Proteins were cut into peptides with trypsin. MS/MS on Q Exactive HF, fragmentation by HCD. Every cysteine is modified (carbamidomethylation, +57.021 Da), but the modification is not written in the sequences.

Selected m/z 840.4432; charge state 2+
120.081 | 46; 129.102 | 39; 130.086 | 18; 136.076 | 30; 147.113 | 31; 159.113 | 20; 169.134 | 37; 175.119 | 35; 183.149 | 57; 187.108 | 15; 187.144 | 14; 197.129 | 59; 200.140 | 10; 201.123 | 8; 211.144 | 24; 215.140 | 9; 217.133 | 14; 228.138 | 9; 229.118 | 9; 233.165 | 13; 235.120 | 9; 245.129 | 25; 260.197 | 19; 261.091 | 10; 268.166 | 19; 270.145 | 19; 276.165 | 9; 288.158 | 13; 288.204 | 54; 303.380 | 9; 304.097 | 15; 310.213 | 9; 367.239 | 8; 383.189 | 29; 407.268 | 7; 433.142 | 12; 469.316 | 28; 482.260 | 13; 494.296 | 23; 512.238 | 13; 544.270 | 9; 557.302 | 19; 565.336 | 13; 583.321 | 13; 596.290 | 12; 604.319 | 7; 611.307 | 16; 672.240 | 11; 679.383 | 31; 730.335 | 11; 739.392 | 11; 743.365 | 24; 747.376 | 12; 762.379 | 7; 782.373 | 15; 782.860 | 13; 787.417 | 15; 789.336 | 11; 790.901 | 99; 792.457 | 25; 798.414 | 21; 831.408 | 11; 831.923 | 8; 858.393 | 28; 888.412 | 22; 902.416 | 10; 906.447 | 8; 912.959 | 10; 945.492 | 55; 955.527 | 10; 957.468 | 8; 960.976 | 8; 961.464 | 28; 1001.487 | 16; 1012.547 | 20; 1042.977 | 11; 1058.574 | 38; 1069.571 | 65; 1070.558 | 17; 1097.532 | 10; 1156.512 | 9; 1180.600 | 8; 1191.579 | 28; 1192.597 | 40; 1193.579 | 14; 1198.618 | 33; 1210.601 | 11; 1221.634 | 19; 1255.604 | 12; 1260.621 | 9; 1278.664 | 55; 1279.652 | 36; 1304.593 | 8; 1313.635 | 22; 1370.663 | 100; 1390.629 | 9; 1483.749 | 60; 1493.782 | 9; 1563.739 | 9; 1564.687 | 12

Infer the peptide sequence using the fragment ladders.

The precursor at m/z 840.4432, charge 2+, has a neutral mass of 1678.872 Da.

From a start of water plus a proton (19.018), the y ions read from the C-terminal end:
y1 147.113: +128.095 = K
y2 260.197: +113.084 = L/I
y3 407.268: +147.071 = F
y4 494.296: +87.028 = S
y5 565.336: +71.040 = A
y6 679.383: +114.047 = N
y7 792.457: +113.074 = L/I
y8 955.527: +163.070 = Y
y9 1012.547: +57.020 = G
y10 1069.571: +57.024 = G
y11 1198.618: +129.047 = E
y12 1313.635: +115.017 = D
y13 1370.663: +57.028 = G
y14 1483.749: +113.086 = L/I
What is left from the last y ion to MH+: 196.13 = perhaps P + V (order unknown)

b ions in order from the N-terminus, measured from a proton (1.007):
b2 197.129: +196.122 = perhaps P + V (order unknown)
b3 310.213: +113.084 = L/I
b4 367.239: +57.026 = G
b5 482.260: +115.021 = D
b6 611.307: +129.047 = E
b 888.412: +277.105 = perhaps N + Y (order unknown)
b 1001.487: +113.075 = L/I

Combined: [196.122 Da]LGDEGGYLNASFLK. These steps give only the mass of each gap. Each L may be isoleucine.

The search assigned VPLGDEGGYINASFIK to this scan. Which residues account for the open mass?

196.122: VP, 196.121 by calculation
Its calculated mass is 1678.857 Da, and the precursor gives 1678.872.

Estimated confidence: 0.99
Peak annotations: 120.081 -> immonium F; 129.102 -> y1-H2O; 130.086 -> y1-NH3; 136.076 -> immonium Y; 147.113 -> y1; 169.134 -> a2; 183.149 -> int PL-CO; 197.129 -> b2; 211.144 -> int PL; 260.197 -> y2; 268.166 -> int PLG; 310.213 -> b3; 367.239 -> b4; 407.268 -> y3; 482.260 -> b5; 494.296 -> y4; 512.238 -> int PLGDE; 565.336 -> y5; 611.307 -> b6; 679.383 -> y6; 790.901 -> y15^2+; 792.457 -> y7; 831.923 -> precursor-NH3^2+; 888.412 -> b9; 955.527 -> y8; 1001.487 -> b10; 1012.547 -> y9; 1069.571 -> y10; 1097.532 -> b11-H2O; 1180.600 -> y11-H2O; 1198.618 -> y11; 1255.604 -> b13-H2O; 1313.635 -> y12; 1370.663 -> y13; 1483.749 -> y14